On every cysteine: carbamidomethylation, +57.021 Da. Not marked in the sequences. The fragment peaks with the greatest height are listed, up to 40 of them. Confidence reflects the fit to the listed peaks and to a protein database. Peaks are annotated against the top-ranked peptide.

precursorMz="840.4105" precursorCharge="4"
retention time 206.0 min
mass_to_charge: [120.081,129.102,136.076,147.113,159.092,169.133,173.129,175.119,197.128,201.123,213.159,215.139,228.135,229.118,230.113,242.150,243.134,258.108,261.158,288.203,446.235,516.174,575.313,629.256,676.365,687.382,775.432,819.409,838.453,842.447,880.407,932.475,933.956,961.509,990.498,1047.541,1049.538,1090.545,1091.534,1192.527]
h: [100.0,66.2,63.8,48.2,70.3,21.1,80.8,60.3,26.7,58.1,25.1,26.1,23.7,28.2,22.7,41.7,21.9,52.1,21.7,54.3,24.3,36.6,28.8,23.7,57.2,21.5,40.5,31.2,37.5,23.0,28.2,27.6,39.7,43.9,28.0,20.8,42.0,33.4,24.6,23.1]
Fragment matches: immonium Y 136.076, y1 175.119, y13^2 819.409, b9 880.407, y15^2 933.956, y16^2 990.498
Assignment: EPGEADPAIQEELITQYLAELRNPEEM(ox)TR - tentative

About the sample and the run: Derived from Homo sapiens. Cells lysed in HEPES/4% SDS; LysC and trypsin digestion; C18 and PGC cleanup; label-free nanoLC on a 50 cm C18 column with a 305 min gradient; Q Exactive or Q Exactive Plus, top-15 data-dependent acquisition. Recorded for this sample: strain: SUM159; material: cancer cells; resistance: MZ1-resistant; extract: total proteome. For digestion, trypsin was used. Fragmented by HCD.